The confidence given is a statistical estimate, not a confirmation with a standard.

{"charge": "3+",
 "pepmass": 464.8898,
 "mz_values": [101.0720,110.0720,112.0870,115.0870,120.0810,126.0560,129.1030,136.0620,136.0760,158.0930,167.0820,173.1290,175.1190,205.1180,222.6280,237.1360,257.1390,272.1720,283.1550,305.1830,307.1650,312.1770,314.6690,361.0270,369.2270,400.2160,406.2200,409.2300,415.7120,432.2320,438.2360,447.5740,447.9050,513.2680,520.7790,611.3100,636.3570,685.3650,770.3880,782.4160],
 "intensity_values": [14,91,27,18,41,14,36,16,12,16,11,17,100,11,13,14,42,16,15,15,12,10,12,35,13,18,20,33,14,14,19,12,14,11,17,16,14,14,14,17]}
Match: RMRS(ph)PPANIDR, 0.90
PTMs: phosphorylation on S4
Precursor mass error: -1.3 ppm
Matched intensity: 29%
Bonds covered: 4 of 10
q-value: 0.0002
Protein match: Arsenite resistance protein Ars2 (NCU02800, Q7SEL2)
Taxon: Neurospora crassa
Observed mass: 1391.648 Da
Residues the ladder does not order: R1-R3, P6-D10
Interpreted peaks:
ion	m/z
y1	175.1190
b4-H3PO4 2+	257.1390
imm(R-NH3)	112.0870
y7	782.4160
y1-NH3	158.0930
y6	685.3650
precursor-H3PO4 3+	432.2320
b3 2+	222.6280
b4-H3PO4	513.2680

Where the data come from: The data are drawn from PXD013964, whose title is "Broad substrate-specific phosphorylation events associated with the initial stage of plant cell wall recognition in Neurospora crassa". The specimen is from Neurospora crassa. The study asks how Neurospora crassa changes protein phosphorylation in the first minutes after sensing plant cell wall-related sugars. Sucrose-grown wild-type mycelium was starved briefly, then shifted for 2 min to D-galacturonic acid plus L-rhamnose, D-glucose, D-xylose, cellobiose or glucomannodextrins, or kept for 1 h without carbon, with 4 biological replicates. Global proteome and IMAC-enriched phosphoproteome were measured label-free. Recorded for this sample: strain: FGSC 2489; genotype: wild type; medium: Vogel's salts, pre-grown on 2% sucrose; treatment: D-glucose; dose: 2 mM; time: 2 minute; extract: IMAC phosphopeptide enrichment. Protease: trypsin. Run on Q Exactive.